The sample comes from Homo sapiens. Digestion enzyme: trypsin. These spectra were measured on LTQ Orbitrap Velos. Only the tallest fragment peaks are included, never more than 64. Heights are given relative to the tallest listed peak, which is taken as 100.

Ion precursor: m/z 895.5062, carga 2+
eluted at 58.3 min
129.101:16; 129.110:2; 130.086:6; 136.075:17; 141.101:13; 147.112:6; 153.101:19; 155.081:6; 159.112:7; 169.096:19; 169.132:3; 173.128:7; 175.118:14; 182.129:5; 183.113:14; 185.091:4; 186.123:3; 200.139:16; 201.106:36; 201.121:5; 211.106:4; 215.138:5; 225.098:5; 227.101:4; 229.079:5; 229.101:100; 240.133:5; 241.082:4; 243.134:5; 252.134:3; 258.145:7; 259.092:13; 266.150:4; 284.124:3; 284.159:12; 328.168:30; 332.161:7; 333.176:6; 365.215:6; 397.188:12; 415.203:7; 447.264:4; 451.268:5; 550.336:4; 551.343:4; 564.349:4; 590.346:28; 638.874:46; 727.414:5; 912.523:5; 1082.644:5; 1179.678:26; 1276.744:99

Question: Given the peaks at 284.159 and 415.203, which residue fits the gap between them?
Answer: The spacing comes out at 131.044. That corresponds to methionine (M), residue mass 131.040.

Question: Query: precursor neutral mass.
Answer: It comes to 1788.998 Da, via (m/z − 1.00728) × 2.

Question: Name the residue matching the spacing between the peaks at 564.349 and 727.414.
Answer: The residue mass of tyrosine (Y) is 163.063, which matches the gap of 163.065.

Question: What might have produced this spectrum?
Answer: SVPMVPPGIK(cam)YLYLR, 90%

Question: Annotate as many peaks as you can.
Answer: {"Y immonium": 136.075, "internal PG": 155.081, "a2": 159.112, "b2-H2O": 169.096, "y1": 175.118, "internal PM-CO": 201.106, "internal PM": 229.101, "internal PPG": 252.134, "b3-H2O": 266.150, "b3": 284.159, "internal VPM": 328.168, "internal PPGI": 365.215, "b4-H2O": 397.188, "b4": 415.203, "y3": 451.268, "internal PPGIK(cam)": 550.336, "y4": 564.349, "y9(2+)": 590.346, "y10(2+)": 638.874, "y5": 727.414, "y6": 912.523, "y8": 1082.644, "y9": 1179.678, "y10": 1276.744}

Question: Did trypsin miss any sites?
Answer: There are none.

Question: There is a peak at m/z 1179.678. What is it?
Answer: The peak at m/z 1179.678 is the ion y9, which here means the last 9 residues (PGIKYLYLR), charge 1+.

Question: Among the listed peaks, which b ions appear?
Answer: b3 and b4.

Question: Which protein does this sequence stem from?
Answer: Lumican (LUM, P51884), residues 60 to 74.